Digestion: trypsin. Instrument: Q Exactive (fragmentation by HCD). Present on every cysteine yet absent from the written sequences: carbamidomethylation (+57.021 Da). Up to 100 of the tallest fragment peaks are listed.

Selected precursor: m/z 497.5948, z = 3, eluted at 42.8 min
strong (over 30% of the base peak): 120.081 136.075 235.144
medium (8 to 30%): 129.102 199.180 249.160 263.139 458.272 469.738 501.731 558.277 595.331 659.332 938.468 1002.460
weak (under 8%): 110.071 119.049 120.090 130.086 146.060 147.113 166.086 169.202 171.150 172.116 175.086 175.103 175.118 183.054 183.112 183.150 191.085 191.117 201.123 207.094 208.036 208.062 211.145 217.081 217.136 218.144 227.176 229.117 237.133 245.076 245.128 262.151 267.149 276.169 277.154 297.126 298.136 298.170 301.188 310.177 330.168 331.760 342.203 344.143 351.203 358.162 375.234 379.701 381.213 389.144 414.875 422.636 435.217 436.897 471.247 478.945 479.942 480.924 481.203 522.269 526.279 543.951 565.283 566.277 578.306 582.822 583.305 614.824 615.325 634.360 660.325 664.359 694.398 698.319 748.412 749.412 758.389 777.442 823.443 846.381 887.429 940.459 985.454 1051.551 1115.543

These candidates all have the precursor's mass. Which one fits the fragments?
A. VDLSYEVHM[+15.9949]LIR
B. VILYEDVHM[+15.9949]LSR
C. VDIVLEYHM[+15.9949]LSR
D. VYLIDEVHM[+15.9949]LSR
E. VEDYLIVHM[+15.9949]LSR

The answer is D.

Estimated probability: 0.99
Fragment assignments: 110.071 Imm-H; 136.075 Imm-Y; 175.118 y1; 183.112 int(LS-H2O); 199.180 int(LI-CO); 201.123 int(LS); 217.081 int(DE-CO); 227.176 int(LI); 229.117 int(ID); 235.144 a2; 237.133 int(VH); 245.076 int(DE); 245.128 b2-H2O; 249.160 int(YL-CO); 262.151 y2; 263.139 b2; 277.154 int(YL); 298.170 y5-CH4SO²⁺; 330.168 y5²⁺; 342.203 int(LID); 344.143 int(DEV); 358.162 int(IDE); 375.234 y3; 379.701 y6²⁺; 435.217 y7-H2O²⁺; 458.272 y4-CH4SO; 469.738 y8-CH4SO²⁺; 471.247 int(LIDE); 481.203 int(DEVH); 501.731 y8²⁺; 522.269 y4; 526.279 y9-CH4SO²⁺; 558.277 y9²⁺; 582.822 y10-CH4SO²⁺; 595.331 y5-CH4SO; 614.824 y10²⁺; 615.325 b10²⁺; 659.332 y5; 694.398 y6-CH4SO; 758.389 y6; 823.443 y7-CH4SO; 887.429 y7; 938.468 y8-CH4SO; 985.454 y8-NH3; 1002.460 y8; 1051.551 y9-CH4SO; 1115.543 y9